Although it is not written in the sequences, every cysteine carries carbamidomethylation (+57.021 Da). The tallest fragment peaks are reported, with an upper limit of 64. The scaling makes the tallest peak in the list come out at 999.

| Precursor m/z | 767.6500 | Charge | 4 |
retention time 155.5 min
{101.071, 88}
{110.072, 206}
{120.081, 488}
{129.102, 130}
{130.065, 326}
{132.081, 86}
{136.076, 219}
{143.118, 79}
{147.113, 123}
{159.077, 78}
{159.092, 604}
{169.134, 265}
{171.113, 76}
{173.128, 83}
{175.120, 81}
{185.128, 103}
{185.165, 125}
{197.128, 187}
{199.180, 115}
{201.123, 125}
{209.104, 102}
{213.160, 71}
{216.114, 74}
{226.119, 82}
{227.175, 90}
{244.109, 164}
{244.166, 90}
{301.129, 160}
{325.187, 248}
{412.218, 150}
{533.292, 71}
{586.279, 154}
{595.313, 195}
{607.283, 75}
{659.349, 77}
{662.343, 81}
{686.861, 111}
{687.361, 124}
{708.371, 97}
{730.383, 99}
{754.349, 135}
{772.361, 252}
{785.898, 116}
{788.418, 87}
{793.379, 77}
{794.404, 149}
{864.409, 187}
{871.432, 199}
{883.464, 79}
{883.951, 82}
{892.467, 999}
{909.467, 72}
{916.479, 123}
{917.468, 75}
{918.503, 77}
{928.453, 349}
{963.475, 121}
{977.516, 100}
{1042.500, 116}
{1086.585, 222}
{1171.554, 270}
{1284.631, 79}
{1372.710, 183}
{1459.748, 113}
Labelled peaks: 147.113 -> y1 +K | 533.292 -> y4 +KEE | 662.343 -> y5 +E | 793.379 -> y6 +M | 864.409 -> y7 +A | 963.475 -> y8 +V | 1372.710 -> y12 | 686.861 -> y12(2+) | 1459.748 -> y13 +S | 730.383 -> y13(2+) | 794.404 -> y14(2+) +Q | 892.467 -> y16(2+) +PV | 595.313 -> y16(3+) | 977.516 -> y18(2+) +GL | 209.104 -> b2 +HA | 226.119 -> b4(2+) +LE | 772.361 -> b7 +SSF | 871.432 -> b8 +V | 928.453 -> b9 +G | 1171.554 -> b11 +WG | 586.279 -> b11(2+) | 1284.631 -> b12 +L | 129.102 -> y1-H2O | 785.898 -> y14-NH3(2+) | 883.464 -> y16-H2O(2+) | 883.951 -> y16-NH3(2+) | 607.283 -> b6-H2O | 754.349 -> b7-H2O | 143.118 -> int. GL-CO | 169.134 -> int. PV-CO | 171.113 -> int. GL | 185.128 -> int. AL | 185.165 -> int. LV-CO | 197.128 -> int. PV | 213.160 -> int. LV | 216.114 -> int. GW-CO | 244.109 -> int. GW | 301.129 -> int. GWG | 325.187 -> int. PVQ | 412.218 -> int. PVQS | 101.071 -> imm Q | 110.072 -> imm H | 120.081 -> imm F | 159.092 -> imm W | 687.361 -> y12(2+) isotope
Best match: HALESSFVGWGLPVQSPQALVAMEKEEK [0.90]
Elemental formula: C138H215N35O42S | Theoretical neutral mass: 3066.5485 Da | Share of listed intensity explained: 78% | From protein: [F-actin]-monooxygenase MICAL1 (MICAL1, Q8TDZ2) | Location: 843-870 | Taxon: Homo sapiens

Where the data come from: The sample was sourced from Homo sapiens. Sample conditions: material: prostate tissue, formalin-fixed paraffin-embedded; method: Super-SILAC spike-in standard, SAX fractionation, Q Exactive; extract: whole cell protein extract, FASP digest. The proteins were cleaved with trypsin. Dissociation method: HCD.